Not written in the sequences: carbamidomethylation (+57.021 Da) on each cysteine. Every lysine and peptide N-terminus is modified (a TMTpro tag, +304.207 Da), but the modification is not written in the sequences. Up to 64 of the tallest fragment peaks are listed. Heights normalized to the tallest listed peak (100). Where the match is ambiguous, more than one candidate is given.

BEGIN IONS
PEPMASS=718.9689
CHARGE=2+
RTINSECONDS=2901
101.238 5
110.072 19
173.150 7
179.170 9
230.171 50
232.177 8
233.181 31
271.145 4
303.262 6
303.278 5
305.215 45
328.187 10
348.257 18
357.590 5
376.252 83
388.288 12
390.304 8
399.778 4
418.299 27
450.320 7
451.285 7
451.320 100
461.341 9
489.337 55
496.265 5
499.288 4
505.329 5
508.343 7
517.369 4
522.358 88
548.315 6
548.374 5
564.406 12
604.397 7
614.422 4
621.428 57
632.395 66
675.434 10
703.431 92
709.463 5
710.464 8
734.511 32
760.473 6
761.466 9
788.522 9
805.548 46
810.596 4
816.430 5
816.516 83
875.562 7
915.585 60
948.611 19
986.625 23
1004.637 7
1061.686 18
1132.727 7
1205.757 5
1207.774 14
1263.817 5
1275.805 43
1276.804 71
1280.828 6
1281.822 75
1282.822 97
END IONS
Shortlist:
- ALE[+14.0157]ALVAK: probable, 90%
Modified residues: methylation on E3 | Molecular formula: C54[13C]14H119N11[15N]4O17 | Monoisotopic mass: 1435.9259 Da | Error: -1.9 ppm | Cleavages seen: 7 of 7 | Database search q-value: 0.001 | Protein's organism: Homo sapiens | Precursor neutral mass: 1435.923 Da
Assigned peaks: 451.320 (y1+ +K) | 522.358 (y2+ +A) | 621.428 (y3+ +V) | 734.511 (y4+ +L) | 805.548 (y5+ +A) | 948.611 (y6+ +E[+14.0157]) | 1061.686 (y7+ +L) | 376.252 (b1+ +A) | 489.337 (b2+ +L) | 632.395 (b3+ +E[+14.0157]) | 703.431 (b4+ +A) | 816.516 (b5+ +L) | 915.585 (b6+ +V) | 986.625 (b7+ +A) | 505.329 (y2-NH3+) | 788.522 (y5-NH3+) | 348.257 (a1+) | 461.341 (a2+) | 604.397 (a3+) | 675.434 (a4+) | 710.464 (precursor-NH3++) | 328.187 (internal LE[+14.0157]A) | 305.215 (intact tag)

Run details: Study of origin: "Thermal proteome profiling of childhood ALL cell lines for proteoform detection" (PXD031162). Sample: Homo sapiens. Conditions of this sample: material: cells; health: childhood B cell precursor acute lymphoblastic leukemia; extract: soluble protein after heat treatment; fraction: 57. The sample was digested using trypsin. Recorded with HCD fragmentation (instrument: Q Exactive HF).